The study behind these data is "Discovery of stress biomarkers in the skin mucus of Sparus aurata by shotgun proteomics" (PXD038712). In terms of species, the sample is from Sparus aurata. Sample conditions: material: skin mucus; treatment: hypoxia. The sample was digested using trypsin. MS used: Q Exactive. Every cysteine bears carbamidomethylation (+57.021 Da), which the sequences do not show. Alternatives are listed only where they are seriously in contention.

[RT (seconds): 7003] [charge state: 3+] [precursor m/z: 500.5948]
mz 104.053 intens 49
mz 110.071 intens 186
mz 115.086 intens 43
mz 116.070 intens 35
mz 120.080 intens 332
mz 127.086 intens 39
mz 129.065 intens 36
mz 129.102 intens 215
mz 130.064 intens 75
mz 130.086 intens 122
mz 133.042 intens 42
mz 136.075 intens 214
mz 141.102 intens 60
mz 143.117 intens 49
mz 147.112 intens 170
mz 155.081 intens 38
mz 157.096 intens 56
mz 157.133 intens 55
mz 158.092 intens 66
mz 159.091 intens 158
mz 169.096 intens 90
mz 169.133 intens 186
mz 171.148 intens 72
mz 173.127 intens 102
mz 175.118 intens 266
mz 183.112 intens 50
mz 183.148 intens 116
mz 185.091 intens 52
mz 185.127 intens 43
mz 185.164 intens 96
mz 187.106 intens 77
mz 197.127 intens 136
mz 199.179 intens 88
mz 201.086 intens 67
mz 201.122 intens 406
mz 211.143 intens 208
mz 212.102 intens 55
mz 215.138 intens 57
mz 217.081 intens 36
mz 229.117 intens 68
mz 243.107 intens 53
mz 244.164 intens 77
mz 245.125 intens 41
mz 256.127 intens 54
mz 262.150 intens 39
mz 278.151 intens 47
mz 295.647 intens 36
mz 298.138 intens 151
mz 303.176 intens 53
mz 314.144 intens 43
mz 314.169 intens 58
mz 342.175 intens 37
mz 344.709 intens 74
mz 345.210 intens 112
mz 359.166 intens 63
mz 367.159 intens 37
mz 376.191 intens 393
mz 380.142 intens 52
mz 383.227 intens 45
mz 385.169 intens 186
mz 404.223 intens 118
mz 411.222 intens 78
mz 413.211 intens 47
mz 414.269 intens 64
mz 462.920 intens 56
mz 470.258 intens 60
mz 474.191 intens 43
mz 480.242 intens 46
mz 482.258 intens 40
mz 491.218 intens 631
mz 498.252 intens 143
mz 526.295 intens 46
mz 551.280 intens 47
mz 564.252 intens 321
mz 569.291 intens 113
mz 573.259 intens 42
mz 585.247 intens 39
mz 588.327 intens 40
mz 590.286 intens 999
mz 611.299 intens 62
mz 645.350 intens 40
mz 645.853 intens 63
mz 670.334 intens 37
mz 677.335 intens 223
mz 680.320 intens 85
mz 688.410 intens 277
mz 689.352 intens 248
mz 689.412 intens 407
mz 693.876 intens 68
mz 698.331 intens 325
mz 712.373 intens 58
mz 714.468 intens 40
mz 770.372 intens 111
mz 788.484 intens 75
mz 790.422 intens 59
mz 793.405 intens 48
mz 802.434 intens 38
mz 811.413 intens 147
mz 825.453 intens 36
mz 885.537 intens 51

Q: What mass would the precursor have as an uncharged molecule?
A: 1498.763 Da, from (m/z − 1.00728) × 3.

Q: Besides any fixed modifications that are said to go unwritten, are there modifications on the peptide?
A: No, none to report.

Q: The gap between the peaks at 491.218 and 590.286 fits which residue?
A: With a residue mass of 99.068, valine (V) matches the gap of 99.068.

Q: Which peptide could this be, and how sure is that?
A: SPAEIAELVVDNSR 99%

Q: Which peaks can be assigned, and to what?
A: a2 at 157.096, y1-NH3 at 158.092, y1 at 175.118, b2 at 185.091, y2-NH3 at 245.125, b3 at 256.127, y2 at 262.150, y5++ at 295.647, int PAE at 298.138, int AEI at 314.169, y3-NH3 at 359.166, b4-H2O at 367.159, y3 at 376.191, b4 at 385.169, int PAEI at 411.222, a5 at 470.258, y4-NH3 at 474.191, b5-H2O at 480.242, int PAEIA at 482.258, y4 at 491.218, b5 at 498.252, b6-H2O at 551.280, b6 at 569.291, y5-NH3 at 573.259, y5 at 590.286, int PAEIAE at 611.299, a7 at 670.334, b7-H2O at 680.320, y6 at 689.352, b7 at 698.331, b8-H2O at 793.405, y7 at 802.434, b8 at 811.413

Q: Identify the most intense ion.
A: For m/z 590.286, the assignment is y5: the last 5 residues (VDNSR), charge 1+.

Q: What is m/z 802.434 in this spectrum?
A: The identity of the m/z 802.434 peak is y7: the last 7 residues (LVVDNSR), charge 1+.

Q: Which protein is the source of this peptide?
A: Acidic leucine-rich nuclear phosphoprotein 32 family member (ANP32E, A0A671UMS9), residues 15 to 28.